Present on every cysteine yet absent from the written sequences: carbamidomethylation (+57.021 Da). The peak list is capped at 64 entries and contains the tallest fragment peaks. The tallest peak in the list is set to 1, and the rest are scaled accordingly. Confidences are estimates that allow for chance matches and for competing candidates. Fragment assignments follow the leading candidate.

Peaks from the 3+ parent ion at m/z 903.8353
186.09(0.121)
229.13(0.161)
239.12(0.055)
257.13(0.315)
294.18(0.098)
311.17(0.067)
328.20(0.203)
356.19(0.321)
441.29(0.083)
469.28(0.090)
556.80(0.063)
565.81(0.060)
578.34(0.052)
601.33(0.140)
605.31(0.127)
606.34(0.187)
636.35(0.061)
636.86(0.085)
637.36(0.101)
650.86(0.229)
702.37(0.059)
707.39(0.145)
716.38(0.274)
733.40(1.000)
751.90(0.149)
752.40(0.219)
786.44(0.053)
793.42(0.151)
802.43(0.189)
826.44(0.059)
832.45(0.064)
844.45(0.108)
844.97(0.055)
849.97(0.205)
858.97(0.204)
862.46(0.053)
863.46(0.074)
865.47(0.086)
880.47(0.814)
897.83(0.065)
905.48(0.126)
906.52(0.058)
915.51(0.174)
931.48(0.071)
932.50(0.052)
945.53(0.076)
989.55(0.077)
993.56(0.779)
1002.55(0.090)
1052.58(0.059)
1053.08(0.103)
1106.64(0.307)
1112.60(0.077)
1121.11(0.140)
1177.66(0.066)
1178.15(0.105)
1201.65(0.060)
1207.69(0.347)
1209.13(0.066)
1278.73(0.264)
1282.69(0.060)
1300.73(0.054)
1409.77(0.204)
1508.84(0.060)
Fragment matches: b3 (186.09) | a4 (229.13) | b4-H2O (239.12) | b4 (257.13) | y2 (294.18) | a5 (328.20) | b5 (356.19) | b6 (469.28) | b12-H2O(2+) (556.80) | b12(2+) (565.81) | a7 (578.34) | b13(2+) (601.33) | b7 (606.34) | y5 (636.35) | b14(2+) (650.86) | b8 (707.39) | b15(2+) (716.38) | y6 (733.40) | b16(2+) (751.90) | b17-H2O(2+) (793.42) | b17(2+) (802.43) | b9-H2O (826.44) | b9 (844.45) | b18-H2O(2+) (849.97) | b18(2+) (858.97) | y7-H2O (862.46) | y7 (880.47) | parent-H2O(3+) (897.83) | b19(2+) (915.51) | b10 (931.48) | y8 (993.56) | y19(2+) (1052.58) | y19(2+) 13C (1053.08) | y9 (1106.64) | b12-H2O (1112.60) | y20(2+) (1121.11) | y21(2+) (1177.66) | y21(2+) 13C (1178.15) | b13 (1201.65) | y10 (1207.69) | y11 (1278.73) | b14 (1300.73) | y12 (1409.77) | y13 (1508.84)
Best hit: GAGAVIHTHSKAAVMATLLFPGREFK
Estimated confidence: confident, 99%
Modified residues: none
Molecular formula: C123H197N35O32S
Calculated mass: 2708.4585 Da
Mass error: +9.4 ppm
Explained intensity: 83%
Protein: Methylthioribulose-1-phosphate dehydratase (APIP, Q96GX9)
Observed mass: 2708.484 Da
Order not fixed by the main ion series: G1-G3, K11-A12, G22-E24, F25-K26

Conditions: Species: Homo sapiens. Digestion: trypsin. Tandem mass spectra were obtained by HCD.